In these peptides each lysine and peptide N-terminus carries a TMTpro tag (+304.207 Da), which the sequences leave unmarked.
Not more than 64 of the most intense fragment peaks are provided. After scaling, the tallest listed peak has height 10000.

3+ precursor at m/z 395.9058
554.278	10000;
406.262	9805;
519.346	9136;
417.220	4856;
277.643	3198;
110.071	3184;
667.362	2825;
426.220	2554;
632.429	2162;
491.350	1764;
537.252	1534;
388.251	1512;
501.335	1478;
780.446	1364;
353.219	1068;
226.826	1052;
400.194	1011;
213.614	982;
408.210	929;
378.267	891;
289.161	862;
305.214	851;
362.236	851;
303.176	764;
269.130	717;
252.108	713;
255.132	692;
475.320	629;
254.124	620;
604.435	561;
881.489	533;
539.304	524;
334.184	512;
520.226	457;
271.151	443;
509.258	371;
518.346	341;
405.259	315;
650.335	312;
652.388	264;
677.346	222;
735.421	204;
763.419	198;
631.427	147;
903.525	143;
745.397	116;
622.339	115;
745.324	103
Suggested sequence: TLIHNRQ
ID confidence: 99%
Alternative assignments: nothing close
Calculated mass: 1184.6950 Da
Matched intensity: 80%
Bonds covered: 5 of 6
Protein match: Uncharacterized protein (Bd1320, Q6MND8)
Taxon: Bdellovibrio bacteriovorus
Precursor neutral mass: 1184.696 Da
Order not shown by the fragments: R6-Q7
Identified fragments: imm H (110.071), internal HN (252.108), y4-NH3²⁺ (269.130), internal NR (271.151), y4²⁺ (277.643), y2 (303.176), intact tag (305.214), y5²⁺ (334.184), a1 (378.267), y3-NH3 (400.194), b1 (406.262), internal HNR (408.210), y3 (417.220), a2 (491.350), b2-H2O (501.335), b2 (519.346), y4-NH3 (537.252), y4 (554.278), a3 (604.435), b3 (632.429), y5-NH3 (650.335), y5 (667.362), y6-NH3 (763.419), y6 (780.446)

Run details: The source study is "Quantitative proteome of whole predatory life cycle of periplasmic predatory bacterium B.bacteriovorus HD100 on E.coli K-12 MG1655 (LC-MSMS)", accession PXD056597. In terms of species, the sample is from Bdellovibrio bacteriovorus HD100. Sample conditions: strain: HD100 and K-12 MG1655; material: cell pellet; genotype: wild type; medium: Ca/HEPES buffer. Protease: trypsin. Spectrometer: Orbitrap Fusion Lumos.